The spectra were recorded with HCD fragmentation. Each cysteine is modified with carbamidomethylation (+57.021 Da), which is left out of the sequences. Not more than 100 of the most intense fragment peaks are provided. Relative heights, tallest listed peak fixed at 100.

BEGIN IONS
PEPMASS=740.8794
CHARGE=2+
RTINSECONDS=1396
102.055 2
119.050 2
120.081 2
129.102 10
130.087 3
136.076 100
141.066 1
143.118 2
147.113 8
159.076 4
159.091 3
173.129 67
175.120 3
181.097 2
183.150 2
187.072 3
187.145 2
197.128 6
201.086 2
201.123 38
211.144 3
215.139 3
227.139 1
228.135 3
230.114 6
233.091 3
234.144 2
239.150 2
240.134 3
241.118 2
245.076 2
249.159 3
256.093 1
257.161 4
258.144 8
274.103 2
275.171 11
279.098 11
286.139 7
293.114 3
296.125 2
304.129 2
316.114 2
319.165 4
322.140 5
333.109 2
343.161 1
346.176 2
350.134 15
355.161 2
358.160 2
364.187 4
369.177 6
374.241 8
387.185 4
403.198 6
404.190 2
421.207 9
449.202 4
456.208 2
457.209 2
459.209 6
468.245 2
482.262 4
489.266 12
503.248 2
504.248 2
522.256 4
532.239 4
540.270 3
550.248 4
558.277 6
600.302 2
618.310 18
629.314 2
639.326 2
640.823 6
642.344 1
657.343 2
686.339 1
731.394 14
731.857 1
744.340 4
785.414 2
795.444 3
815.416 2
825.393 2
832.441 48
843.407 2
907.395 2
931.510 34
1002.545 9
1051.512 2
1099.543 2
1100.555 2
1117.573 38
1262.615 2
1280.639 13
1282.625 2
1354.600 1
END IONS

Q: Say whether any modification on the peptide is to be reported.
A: Yes, it has deamidation on N4.

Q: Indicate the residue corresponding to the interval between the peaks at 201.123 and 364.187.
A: Between the peaks lies a gap of 163.064, matching tyrosine (Y), for which the residue mass is 163.063.

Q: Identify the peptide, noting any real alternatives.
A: SLYN[Deamidated]AVTIEDVQK (prob. 99%)

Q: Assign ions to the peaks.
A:
immonium E: 102.055
y1-H2O: 129.102
y1-NH3: 130.087
immonium Y: 136.076
y1: 147.113
int. N[Deamidated]A-CO: 159.076
a2: 173.129
int. N[Deamidated]A: 187.072
int. TI-CO: 187.145
int. TI-H2O: 197.128
b2: 201.123
int. TI: 215.139
int. VQ: 228.135
int. ED: 245.076
y2-H2O: 257.161
y2-NH3: 258.144
y2: 275.171
int. YN[Deamidated]: 279.098
int. N[Deamidated]AV: 286.139
int. DVQ: 343.161
b3-H2O: 346.176
int. YN[Deamidated]A: 350.134
int. IED: 358.160
b3: 364.187
y3: 374.241
int. N[Deamidated]AVT: 387.185
int. YN[Deamidated]AV: 449.202
int. TIED: 459.209
y4: 489.266
a5: 522.256
b5-H2O: 532.239
b5: 550.248
y5-H2O: 600.302
y5: 618.310
y11²⁺: 640.823
y6: 731.394
y7-NH3: 815.416
y7: 832.441
y8: 931.510
y9: 1002.545
y10-NH3: 1100.555
y10: 1117.573
y11-H2O: 1262.615
y11: 1280.639